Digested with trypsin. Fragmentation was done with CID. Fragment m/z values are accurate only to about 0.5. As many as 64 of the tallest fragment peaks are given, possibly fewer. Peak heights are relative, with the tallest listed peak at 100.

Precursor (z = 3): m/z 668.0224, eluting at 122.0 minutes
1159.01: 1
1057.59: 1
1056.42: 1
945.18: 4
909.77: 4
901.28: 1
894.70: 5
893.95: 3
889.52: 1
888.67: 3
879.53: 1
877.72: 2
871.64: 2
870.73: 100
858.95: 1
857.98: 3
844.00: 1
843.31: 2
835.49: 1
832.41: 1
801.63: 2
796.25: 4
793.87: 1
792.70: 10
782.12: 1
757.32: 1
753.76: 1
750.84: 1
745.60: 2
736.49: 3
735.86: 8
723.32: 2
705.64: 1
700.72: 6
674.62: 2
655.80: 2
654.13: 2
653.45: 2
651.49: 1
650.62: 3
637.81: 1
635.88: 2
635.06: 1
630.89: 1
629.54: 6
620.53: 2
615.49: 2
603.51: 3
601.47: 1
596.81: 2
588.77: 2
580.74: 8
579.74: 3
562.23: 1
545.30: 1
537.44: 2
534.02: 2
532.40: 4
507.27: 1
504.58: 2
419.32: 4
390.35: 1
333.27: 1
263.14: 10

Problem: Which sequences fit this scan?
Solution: DLHEHAVVADAVAAALRPF
Match confidence: secure

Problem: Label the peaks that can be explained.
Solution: y2 at 263.14; y3 at 419.32; y4 at 532.40; b11(2+) at 579.74; y5 at 603.51; b12(2+) at 629.54; y13(2+) at 650.62; b14(2+) at 700.72; b15(2+) at 735.86; b16(2+) at 792.70; b17(2+) at 870.73

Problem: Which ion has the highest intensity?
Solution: m/z 870.73 represents b17(2+), namely the first 17 residues (DLHEHAVVADAVAAALR), charge 2+.

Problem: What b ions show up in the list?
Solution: b11, b12, b14, b15, b16 and b17.

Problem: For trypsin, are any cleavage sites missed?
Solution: None were missed.